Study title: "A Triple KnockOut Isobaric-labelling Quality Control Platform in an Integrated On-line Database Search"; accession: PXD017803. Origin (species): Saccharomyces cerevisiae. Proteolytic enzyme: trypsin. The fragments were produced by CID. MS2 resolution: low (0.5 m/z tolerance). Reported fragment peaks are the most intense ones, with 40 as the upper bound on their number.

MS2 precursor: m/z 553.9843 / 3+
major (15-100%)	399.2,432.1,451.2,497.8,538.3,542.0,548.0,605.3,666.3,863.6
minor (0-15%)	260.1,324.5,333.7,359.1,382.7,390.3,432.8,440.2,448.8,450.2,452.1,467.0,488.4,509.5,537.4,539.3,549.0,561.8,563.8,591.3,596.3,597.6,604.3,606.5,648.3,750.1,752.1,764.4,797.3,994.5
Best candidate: [+304.2054]-SWSVVMQSK[+304.2054]
Assignment confidence: 99%
PTMs: an iTRAQ 8-plex tag on the N-terminus and an iTRAQ 8-plex tag on K9 | Chemical formula: C60[13C]14H122N18[15N]2O20S | Theoretical neutral mass: 1658.9275 Da | Precursor error: +2.1 ppm | Intensity explained: 82% | Species: Saccharomyces cerevisiae | Order taken from the database: S1-W2, S3-V4
Assignments: 451.2 = y1, 538.3 = y2, 666.3 = y3, 333.7 = y3^2+, 797.3 = y4, 399.2 = y4^2+, 448.8 = y5^2+, 542.0 = y7^2+, 764.4 = b4, 382.7 = b4^2+, 432.1 = b5^2+, 994.5 = b6, 497.8 = b6^2+, 561.8 = b7^2+, 605.3 = b8^2+, 648.3 = y3-H2O, 390.3 = y4-H2O^2+, 596.3 = b8-H2O^2+, 548.0 = precursor-H2O^3+, 452.1 = y1 M+1, 539.3 = y2 M+1